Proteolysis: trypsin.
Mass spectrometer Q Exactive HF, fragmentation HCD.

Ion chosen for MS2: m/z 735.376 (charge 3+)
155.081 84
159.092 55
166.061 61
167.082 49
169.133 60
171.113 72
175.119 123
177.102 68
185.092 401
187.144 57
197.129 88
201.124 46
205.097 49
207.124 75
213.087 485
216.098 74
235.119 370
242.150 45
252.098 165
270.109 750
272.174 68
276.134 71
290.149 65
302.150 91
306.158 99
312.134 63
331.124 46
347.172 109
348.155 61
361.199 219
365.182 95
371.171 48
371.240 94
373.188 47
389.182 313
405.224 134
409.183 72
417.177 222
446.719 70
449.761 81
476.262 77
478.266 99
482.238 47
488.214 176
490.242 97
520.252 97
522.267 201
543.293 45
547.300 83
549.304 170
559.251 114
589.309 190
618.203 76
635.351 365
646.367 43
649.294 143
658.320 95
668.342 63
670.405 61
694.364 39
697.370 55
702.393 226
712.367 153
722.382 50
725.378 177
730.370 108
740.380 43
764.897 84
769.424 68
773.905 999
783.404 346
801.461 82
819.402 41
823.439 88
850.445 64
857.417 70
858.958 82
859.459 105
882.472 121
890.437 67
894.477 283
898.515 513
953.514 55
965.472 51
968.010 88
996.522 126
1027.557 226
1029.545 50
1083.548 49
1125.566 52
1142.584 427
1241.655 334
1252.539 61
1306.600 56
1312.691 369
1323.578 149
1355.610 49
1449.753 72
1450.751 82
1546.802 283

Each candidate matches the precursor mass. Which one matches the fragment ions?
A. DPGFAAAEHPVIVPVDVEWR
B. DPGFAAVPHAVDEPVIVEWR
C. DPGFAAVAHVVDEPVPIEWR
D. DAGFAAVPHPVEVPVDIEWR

DPGFAAVPHAVDEPVIVEWR, labeled B. The b and y ions that match come to 14 for A, 30 for B, 17 for C and 7 for D.

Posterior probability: 99%
Fragment ions: y13²⁺ = 773.905, b3 = 270.109, y7 = 898.515, b2 = 213.087, y9 = 1142.584, a2 = 185.092, internal PH = 235.119, y11 = 1312.691, y10 = 1241.655, a4 = 389.182, y16²⁺ = 894.477, y13 = 1546.802, y8 = 1027.557, y5 = 702.393, b4 = 417.177, y2 = 361.199, y4 = 589.309, y12²⁺ = 725.378, b5 = 488.214, b3-H2O = 252.098, internal PHAVDE = 649.294, internal AVPH = 405.224, y18²⁺ = 996.522, y1 = 175.119, b6 = 559.251, internal GFAA = 347.172, y15²⁺ iso1 = 859.459, internal PHA = 306.158, y3 = 490.242, internal PHAVD = 520.252, b7 = 658.320, internal PGF = 302.150, y17²⁺ = 968.010, internal VP = 197.129, y14²⁺ = 823.439, y13-H2O²⁺ = 764.897, internal PG = 155.081, y6 = 801.461, y15²⁺ = 858.958, y12 iso1 = 1450.751, y7²⁺ = 449.761, internal PH-CO = 207.124, internal AV = 171.113, y12 = 1449.753, internal GFA = 276.134, b9²⁺ = 446.719, internal GF-CO = 177.102, internal FAA = 290.149, y15-NH3²⁺ = 850.445, internal VP-CO = 169.133, b13 = 1306.600, imm(W) = 159.092, y9-NH3 = 1125.566, internal GF = 205.097, internal PGFA = 373.188, b10²⁺ = 482.238, internal AAV = 242.150, internal PGFAAV = 543.293